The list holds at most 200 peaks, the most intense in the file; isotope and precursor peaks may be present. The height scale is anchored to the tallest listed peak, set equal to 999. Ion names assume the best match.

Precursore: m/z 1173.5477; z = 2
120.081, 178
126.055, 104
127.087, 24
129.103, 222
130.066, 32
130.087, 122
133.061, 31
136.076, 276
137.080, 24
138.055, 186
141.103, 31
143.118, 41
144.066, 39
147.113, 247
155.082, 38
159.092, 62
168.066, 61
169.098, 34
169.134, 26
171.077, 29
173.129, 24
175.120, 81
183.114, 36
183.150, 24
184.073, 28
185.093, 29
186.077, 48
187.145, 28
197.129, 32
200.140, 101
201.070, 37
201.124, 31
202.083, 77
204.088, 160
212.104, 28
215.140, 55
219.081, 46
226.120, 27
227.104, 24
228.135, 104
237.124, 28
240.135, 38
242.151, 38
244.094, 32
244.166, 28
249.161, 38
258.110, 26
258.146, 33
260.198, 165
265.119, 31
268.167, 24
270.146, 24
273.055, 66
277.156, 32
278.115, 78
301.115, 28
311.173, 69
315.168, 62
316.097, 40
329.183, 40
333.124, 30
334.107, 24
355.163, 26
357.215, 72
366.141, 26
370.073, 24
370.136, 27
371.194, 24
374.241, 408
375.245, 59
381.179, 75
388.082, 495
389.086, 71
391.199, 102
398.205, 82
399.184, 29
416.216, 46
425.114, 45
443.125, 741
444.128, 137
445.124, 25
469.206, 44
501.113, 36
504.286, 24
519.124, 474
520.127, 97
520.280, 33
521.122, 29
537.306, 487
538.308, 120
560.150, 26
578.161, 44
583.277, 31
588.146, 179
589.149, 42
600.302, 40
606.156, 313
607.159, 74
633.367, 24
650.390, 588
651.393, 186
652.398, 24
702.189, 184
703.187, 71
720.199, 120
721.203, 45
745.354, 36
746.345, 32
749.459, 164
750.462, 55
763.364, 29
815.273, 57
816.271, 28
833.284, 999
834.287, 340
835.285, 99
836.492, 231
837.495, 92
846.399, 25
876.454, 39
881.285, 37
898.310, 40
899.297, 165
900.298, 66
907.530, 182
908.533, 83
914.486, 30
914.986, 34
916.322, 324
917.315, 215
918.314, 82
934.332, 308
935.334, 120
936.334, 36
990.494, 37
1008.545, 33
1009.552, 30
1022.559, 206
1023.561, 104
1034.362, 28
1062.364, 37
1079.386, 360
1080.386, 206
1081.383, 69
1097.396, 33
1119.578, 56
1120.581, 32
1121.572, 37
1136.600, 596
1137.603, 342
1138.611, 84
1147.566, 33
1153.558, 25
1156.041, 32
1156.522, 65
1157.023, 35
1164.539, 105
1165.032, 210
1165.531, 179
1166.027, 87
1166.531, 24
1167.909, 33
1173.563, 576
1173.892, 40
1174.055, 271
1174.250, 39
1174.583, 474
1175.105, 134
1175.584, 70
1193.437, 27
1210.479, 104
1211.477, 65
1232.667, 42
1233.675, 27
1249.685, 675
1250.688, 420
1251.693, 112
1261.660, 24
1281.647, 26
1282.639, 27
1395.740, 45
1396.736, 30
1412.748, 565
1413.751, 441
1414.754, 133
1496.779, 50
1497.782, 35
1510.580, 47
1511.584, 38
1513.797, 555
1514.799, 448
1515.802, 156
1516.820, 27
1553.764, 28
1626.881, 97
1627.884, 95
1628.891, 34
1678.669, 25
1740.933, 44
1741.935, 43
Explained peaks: [(147.113, "y1"), (260.198, "y2"), (374.241, "y3"), (537.306, "y4"), (650.390, "y5"), (749.459, "y6"), (836.492, "y7"), (907.530, "y8"), (1022.559, "y9"), (1136.600, "y10"), (1249.685, "y11"), (1412.748, "y12"), (1513.797, "y13"), (1626.881, "y14"), (1740.933, "y15"), (914.486, "y16(2+)"), (273.055, "b2"), (388.082, "b3"), (519.124, "b4"), (606.156, "b5"), (720.199, "b6"), (833.284, "b7"), (934.332, "b8"), (1097.396, "b9"), (1210.479, "b10"), (1510.580, "b13"), (129.103, "y1-18"), (130.087, "y1-17"), (357.215, "y3-17"), (520.280, "y4-17"), (633.367, "y5-17"), (1119.578, "y10-17"), (1232.667, "y11-17"), (1496.779, "y13-17"), (370.073, "b3-18"), (501.113, "b4-18"), (588.146, "b5-18"), (702.189, "b6-18"), (815.273, "b7-18"), (916.322, "b8-18"), (1079.386, "b9-18"), (1678.669, "b15-18"), (578.161, "a5"), (1164.539, "parent-18(2+)"), (1165.032, "parent-17(2+)"), (184.073, "internal SN-18"), (187.145, "internal LT-28"), (197.129, "internal LT-18"), (200.140, "internal NL-28"), (201.070, "internal MS-18"), (202.083, "internal SN"), (215.140, "internal LT"), (219.081, "internal MS"), (228.135, "internal NL"), (237.124, "internal TY-28"), (240.135, "internal ASV-18"), (249.161, "internal YL-28"), (258.146, "internal ASV"), (265.119, "internal TY"), (277.156, "internal YL"), (278.115, "internal YN"), (301.115, "internal NDA"), (311.173, "internal NLT-18"), (315.168, "internal SNL"), (316.097, "internal DMS-18"), (329.183, "internal NLT"), (333.124, "internal MSN"), (334.107, "internal DMS"), (391.199, "internal YLN"), (416.216, "internal SNLT"), (504.286, "internal LYNL"), (136.076, "Y immonium"), (137.080, "Y immonium M+1"), (375.245, "y3 M+1"), (389.086, "b3 M+1"), (520.127, "b4 M+1"), (538.308, "y4 M+1"), (589.149, "b5-18 M+1"), (607.159, "b5 M+1"), (651.393, "y5 M+1"), (652.398, "y5 M+2"), (703.187, "b6-18 M+1"), (721.203, "b6 M+1"), (750.462, "y6 M+1"), (816.271, "b7-18 M+1"), (834.287, "b7 M+1"), (835.285, "b7 M+2"), (837.495, "y7 M+1"), (908.533, "y8 M+1"), (914.986, "y16(2+) M+1"), (935.334, "b8 M+1"), (936.334, "b8 M+2"), (1023.561, "y9 M+1"), (1080.386, "b9-18 M+1"), (1081.383, "b9-18 M+2"), (1120.581, "y10-17 M+1"), (1137.603, "y10 M+1"), (1138.611, "y10 M+2"), (1165.531, "parent-17(2+) M+1"), (1166.027, "parent-17(2+) M+2"), (1166.531, "parent-17(2+) M+3"), (1211.477, "b10 M+1"), (1233.675, "y11-17 M+1"), (1250.688, "y11 M+1"), (1251.693, "y11 M+2"), (1413.751, "y12 M+1"), (1414.754, "y12 M+2"), (1497.782, "y13-17 M+1"), (1511.584, "b13 M+1"), (1514.799, "y13 M+1"), (1515.802, "y13 M+2"), (1627.884, "y14 M+1"), (1628.891, "y14 M+2"), (1741.935, "y15 M+1")]
Suggested sequence: C(pyrocam)EDMSNLTYLNDASVLYNLK, 75%
Precursor neutral mass: 2345.081 Da

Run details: Sample from Bombyx mori. Conditions of this sample: extract: HILIC glycopeptide enrichment, trypsin in-solution digest. Proteins were digested with trypsin. Instrument and fragmentation method: Q Exactive HF, HCD.